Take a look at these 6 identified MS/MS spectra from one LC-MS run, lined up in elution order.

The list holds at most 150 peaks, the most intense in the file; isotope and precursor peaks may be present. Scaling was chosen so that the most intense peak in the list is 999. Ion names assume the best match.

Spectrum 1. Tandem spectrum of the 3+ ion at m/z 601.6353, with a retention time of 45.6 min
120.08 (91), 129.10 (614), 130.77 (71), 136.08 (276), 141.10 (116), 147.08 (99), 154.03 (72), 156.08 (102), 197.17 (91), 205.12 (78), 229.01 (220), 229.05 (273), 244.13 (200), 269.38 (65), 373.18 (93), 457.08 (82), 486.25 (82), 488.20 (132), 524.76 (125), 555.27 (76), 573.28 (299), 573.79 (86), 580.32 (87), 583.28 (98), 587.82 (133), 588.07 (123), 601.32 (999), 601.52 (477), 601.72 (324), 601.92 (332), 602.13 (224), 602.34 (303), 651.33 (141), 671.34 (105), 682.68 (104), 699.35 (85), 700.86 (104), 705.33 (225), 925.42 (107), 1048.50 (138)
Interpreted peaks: 205.12 y2 | 1048.50 b9 | 524.76 b9++ | 573.28 b10++ | 671.34 b12++ | 136.08 imm Y | 573.79 b10++ isotope
Suggested sequence: KVERADGYEPPVQESV 90%

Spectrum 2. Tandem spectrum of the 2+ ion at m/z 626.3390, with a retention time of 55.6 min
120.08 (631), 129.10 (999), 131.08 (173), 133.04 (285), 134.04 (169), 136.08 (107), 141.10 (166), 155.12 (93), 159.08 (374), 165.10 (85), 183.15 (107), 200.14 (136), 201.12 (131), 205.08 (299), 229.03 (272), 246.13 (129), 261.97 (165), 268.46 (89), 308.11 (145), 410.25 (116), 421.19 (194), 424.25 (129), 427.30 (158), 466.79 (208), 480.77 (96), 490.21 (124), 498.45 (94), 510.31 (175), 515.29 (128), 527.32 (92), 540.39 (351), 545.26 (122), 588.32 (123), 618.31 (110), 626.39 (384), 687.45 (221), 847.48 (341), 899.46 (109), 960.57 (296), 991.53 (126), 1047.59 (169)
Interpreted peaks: 134.04 y1 | 205.08 y2 | 427.30 b4 | 540.39 b5 | 687.45 b6 | 847.48 b7 | 424.25 b7++ | 960.57 b8 | 1047.59 b9 | 515.29 b9-H2O++ | 421.19 internal-IFC(+57.02) | 120.08 imm F | 133.04 imm C(cam)
Suggested sequence: KKAVIFC(+57.02)LSAD 99%

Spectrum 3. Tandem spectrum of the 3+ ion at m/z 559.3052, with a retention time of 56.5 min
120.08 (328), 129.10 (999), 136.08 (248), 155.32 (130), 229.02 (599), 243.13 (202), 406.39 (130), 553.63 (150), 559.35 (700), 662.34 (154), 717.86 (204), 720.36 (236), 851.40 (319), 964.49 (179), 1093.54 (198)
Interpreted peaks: 720.36 y7 | 851.40 y8 | 964.49 y9 | 1093.54 y10 | 717.86 y13++ | 129.10 y1-H2O | 553.63 precursor-NH3+++
Suggested sequence: KIEVIEIMTDRGSGK 90%

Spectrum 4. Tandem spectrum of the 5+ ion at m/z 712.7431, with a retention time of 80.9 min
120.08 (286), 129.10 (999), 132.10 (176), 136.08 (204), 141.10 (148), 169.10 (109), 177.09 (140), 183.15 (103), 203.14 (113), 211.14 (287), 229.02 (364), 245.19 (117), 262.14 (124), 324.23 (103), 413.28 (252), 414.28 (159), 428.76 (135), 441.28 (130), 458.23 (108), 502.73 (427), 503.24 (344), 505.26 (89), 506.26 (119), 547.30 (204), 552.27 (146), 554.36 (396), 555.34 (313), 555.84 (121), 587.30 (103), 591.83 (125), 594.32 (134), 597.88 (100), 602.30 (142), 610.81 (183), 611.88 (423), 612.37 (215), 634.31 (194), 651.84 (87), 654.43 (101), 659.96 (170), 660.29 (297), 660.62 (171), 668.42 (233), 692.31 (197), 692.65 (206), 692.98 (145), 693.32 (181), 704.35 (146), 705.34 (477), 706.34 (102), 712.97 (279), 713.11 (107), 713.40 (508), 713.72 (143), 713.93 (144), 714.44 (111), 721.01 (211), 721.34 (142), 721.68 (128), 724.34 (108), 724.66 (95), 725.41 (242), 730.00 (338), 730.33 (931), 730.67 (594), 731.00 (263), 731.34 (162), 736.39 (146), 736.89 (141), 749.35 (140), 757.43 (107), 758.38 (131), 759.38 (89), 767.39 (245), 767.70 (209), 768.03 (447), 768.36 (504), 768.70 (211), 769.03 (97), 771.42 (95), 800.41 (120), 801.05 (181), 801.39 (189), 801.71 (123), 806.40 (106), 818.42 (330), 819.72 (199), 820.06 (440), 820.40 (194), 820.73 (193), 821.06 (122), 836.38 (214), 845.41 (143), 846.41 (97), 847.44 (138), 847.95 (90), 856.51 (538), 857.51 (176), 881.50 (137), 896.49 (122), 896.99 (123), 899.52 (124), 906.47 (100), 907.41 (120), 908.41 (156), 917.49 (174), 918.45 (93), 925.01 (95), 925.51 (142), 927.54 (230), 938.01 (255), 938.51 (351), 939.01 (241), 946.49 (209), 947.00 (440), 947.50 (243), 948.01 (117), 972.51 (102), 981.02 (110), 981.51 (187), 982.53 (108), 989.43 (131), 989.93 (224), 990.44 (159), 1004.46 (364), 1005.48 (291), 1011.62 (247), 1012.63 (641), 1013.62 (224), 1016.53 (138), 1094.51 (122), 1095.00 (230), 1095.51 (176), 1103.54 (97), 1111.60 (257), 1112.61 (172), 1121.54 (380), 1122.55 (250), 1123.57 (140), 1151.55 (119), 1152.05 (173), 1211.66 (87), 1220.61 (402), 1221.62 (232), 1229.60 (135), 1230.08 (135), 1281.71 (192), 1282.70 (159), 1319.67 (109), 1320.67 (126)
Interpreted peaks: 262.14 y2 | 506.26 y4 | 749.35 y6 | 836.38 y7 | 907.41 y8 | 1004.46 y9 | 502.73 y9++ | 1103.54 y10 | 552.27 y10++ | 906.47 y17++ | 989.43 b17++ | 659.96 b17+++ | 692.31 b18+++ | 1094.51 b19++ | 730.00 b19+++ | 767.70 b20+++ | 819.72 b22+++ | 602.30 y5-H2O | 120.08 imm F | 136.08 imm Y | 503.24 y9++ isotope | 660.29 b17+++ isotope | 660.62 b17+++ 2nd isotope | 692.65 b18+++ isotope | 692.98 b18+++ 2nd isotope | 768.03 b20+++ isotope | 768.36 b20+++ 2nd isotope | 768.70 b20+++ 3rd isotope | 820.06 b22+++ isotope | 820.40 b22+++ 2nd isotope | 820.73 b22+++ 3rd isotope | 989.93 b17++ isotope | 990.44 b17++ 2nd isotope | 1095.00 b19++ isotope | 1095.51 b19++ 2nd isotope
Suggested sequence: KAASDLMSYC(+57.02)EQHARNDPLLVGVPASENPFKD 90%
Probable co-eluting peptide: KETLGTGAFSEVVLAEEKATG (3+), giving 177.09 y2 | 505.26 y5 | 634.31 y6 | 705.34 y7 | 917.49 y9 | 1121.54 b11 | 1220.61 b12

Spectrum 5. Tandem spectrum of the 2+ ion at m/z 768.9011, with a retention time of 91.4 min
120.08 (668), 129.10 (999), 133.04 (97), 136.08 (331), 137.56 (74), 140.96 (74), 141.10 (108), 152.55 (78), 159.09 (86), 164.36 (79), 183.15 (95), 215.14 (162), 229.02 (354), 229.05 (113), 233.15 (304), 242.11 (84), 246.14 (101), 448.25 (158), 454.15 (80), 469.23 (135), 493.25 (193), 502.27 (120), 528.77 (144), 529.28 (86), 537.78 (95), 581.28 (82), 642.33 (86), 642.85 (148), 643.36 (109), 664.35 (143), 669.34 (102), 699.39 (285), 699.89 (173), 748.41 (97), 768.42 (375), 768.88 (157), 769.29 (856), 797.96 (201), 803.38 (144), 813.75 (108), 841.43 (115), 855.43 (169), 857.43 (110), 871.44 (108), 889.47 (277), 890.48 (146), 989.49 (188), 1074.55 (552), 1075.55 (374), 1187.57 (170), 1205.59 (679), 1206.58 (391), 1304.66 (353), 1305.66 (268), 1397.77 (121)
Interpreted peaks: 233.15 y2 | 448.25 b4 | 803.38 b7 | 502.27 b9++ | 1074.55 b10 | 537.78 b10++ | 1205.59 b11 | 1304.66 b12 | 215.14 y2-H2O | 493.25 b9-H2O++ | 528.77 b10-H2O++ | 1187.57 b11-H2O | 469.23 internal-PEEI | 120.08 imm F | 529.28 b10-H2O++ isotope | 1075.55 b10 isotope | 1305.66 b12 isotope
Suggested sequence: KTFAPEEISAMVLT 90%

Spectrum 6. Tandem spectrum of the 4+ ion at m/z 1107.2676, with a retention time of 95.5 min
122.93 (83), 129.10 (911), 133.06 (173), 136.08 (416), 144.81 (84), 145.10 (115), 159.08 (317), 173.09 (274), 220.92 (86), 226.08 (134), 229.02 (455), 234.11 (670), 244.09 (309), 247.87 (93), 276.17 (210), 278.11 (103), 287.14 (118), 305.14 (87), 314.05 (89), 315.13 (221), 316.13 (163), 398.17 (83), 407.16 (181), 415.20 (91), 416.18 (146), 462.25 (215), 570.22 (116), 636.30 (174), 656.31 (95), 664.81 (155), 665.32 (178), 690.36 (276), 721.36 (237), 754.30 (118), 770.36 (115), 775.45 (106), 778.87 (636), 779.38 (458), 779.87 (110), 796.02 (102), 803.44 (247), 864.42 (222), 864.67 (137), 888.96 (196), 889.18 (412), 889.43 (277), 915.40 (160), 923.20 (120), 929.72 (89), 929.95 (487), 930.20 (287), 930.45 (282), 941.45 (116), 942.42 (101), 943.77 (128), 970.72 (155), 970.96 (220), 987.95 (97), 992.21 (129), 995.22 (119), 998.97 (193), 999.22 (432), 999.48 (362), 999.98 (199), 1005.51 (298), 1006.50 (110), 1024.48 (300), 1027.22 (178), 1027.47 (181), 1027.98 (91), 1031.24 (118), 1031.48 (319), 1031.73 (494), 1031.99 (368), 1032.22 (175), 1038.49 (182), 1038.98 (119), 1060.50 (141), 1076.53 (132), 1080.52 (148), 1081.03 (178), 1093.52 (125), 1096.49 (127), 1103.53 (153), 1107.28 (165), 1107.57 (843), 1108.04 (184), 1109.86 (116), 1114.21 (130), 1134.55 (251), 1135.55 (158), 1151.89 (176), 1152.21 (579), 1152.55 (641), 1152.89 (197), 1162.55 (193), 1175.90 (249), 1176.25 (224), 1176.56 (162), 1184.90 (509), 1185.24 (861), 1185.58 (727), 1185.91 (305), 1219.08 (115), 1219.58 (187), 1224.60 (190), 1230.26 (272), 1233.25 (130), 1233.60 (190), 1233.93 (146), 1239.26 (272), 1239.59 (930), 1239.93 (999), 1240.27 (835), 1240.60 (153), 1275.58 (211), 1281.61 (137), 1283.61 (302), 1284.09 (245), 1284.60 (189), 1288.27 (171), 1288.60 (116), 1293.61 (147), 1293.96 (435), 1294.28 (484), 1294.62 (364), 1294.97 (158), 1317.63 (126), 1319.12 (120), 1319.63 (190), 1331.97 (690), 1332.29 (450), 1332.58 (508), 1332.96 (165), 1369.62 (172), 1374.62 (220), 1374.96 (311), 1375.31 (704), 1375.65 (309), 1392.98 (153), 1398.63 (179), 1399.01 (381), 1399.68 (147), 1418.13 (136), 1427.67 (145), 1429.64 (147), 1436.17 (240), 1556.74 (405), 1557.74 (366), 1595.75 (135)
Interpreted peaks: 133.06 y2 | 234.11 y3 | 305.14 y4 | 276.17 b2 | 462.25 b3 | 690.36 b5 | 803.44 b6 | 1005.51 b8 | 1134.55 b9 | 636.30 b10++ | 664.81 b11++ | 721.36 b12++ | 1556.74 b13 | 778.87 b13++ | 1038.49 b18++ | 1151.89 b30+++ | 1184.90 b31+++ | 1239.26 b32+++ | 1293.61 b33+++ | 1374.62 b35+++ | 287.14 y4-H2O | 416.18 y5-H2O | 656.31 b11-NH3++ | 770.36 b13-NH3++ | 775.45 a6 | 315.13 internal-NEA | 407.16 internal-YNE | 415.20 internal-WEV | 570.22 internal-YYNE | 136.08 imm Y | 665.32 b11++ isotope | 1006.50 b8 isotope | 1152.21 b30+++ isotope | 1152.55 b30+++ 2nd isotope | 1152.89 b30+++ 3rd isotope | 1185.24 b31+++ isotope | 1185.58 b31+++ 2nd isotope | 1185.91 b31+++ 3rd isotope | 1239.59 b32+++ isotope | 1239.93 b32+++ 2nd isotope | 1240.27 b32+++ 3rd isotope | 1293.96 b33+++ isotope | 1294.28 b33+++ 2nd isotope | 1294.62 b33+++ 3rd isotope | 1374.96 b35+++ isotope | 1375.31 b35+++ 2nd isotope | 1375.65 b35+++ 3rd isotope | 1557.74 b13 isotope
Suggested sequence: KFWEVISDEHGIDPTGTYHGDSDLQLERINVYYNEATGG 90%

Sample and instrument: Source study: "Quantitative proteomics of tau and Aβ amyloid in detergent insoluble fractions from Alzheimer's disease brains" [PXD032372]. The sample originates from Homo sapiens. Conditions of this sample: material: frontal cortex; clinical group: Alzheimer's disease. Cleavage enzyme: Lys-N. Fragmentation: HCD; instrument: Orbitrap Eclipse.